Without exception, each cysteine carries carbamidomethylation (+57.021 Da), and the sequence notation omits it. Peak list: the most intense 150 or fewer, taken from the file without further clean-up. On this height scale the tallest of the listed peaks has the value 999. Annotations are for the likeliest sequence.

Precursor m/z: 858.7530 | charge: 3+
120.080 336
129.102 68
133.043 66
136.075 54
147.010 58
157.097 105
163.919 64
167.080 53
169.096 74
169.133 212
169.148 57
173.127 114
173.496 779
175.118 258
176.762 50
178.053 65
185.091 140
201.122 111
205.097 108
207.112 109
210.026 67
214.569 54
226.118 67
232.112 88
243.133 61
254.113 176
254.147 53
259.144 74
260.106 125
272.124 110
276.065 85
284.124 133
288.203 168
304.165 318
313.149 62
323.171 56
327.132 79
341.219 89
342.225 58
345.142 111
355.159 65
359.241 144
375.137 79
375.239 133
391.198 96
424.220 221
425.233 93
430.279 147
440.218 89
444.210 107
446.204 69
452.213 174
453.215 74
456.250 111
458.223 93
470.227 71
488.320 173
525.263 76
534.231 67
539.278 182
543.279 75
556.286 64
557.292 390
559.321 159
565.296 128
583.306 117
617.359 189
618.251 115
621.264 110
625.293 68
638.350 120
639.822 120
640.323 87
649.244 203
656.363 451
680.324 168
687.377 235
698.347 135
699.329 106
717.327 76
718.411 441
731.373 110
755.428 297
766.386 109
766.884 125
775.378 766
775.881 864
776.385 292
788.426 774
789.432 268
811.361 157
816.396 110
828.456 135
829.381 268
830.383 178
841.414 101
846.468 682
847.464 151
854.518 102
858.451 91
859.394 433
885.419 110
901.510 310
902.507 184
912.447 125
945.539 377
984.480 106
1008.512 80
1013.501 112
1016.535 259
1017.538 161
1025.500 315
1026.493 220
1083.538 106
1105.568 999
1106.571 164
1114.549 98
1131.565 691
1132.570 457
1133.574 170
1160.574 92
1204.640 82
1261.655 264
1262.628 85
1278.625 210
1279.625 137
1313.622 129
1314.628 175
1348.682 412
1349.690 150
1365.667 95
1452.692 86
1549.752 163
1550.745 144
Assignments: 175.12 = y1, 288.20 = y2, 359.24 = y3, 430.28 = y4, 559.32 = y5, 687.38 = y6, 788.43 = y7, 901.51 = y8, 1016.54 = y9, 1131.57 = y10, 1278.63 = y11, 639.82 = y11(2+), 1365.67 = y12, 1452.69 = y13, 1549.75 = y14, 775.38 = y14(2+), 470.23 = b5, 583.31 = b6, 698.35 = b7, 829.38 = b8, 1025.50 = b10, 1114.55 = y10-NH3, 766.39 = y14-H2O(2+), 816.40 = y15-NH3(2+), 452.21 = b5-H2O, 565.30 = b6-H2O, 680.32 = b7-H2O, 811.36 = b8-H2O, 254.11 = internal-PSS-H2O, 272.12 = internal-PSS, 458.22 = internal-DITQ, 649.24 = internal-PSSFN(+0.98)D, 120.08 = immonium F, 453.22 = b5-H2O iso1, 640.32 = y11(2+) iso1, 766.88 = y14-H2O(2+) iso1, 775.88 = y14(2+) iso1, 776.39 = y14(2+) iso2, 789.43 = y7 iso1, 830.38 = b8 iso1, 902.51 = y8 iso1, 1017.54 = y9 iso1, 1132.57 = y10 iso1, 1133.57 = y10 iso2, 1279.63 = y11 iso1, 1550.75 = y14 iso1
ID: ESGPVLDMPVPSSFN(+0.98)DITQEAALR - 0.99
Mods: deamidation on N15; Chemical formula: C111H176N28O40S; Mass error: +2.0 ppm; Explained intensity: 44%; Backbone bonds with an ion: 18 of 23; Taxon: Mus musculus; Observed mass: 2573.237 Da; Order not fixed by the main ion series: E1-V5, P9-V10

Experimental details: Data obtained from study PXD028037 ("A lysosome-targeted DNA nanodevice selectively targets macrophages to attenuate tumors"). organism=Mus musculus. For digestion, trypsin was used. The spectra come from Orbitrap Fusion Lumos, and fragmentation was by HCD.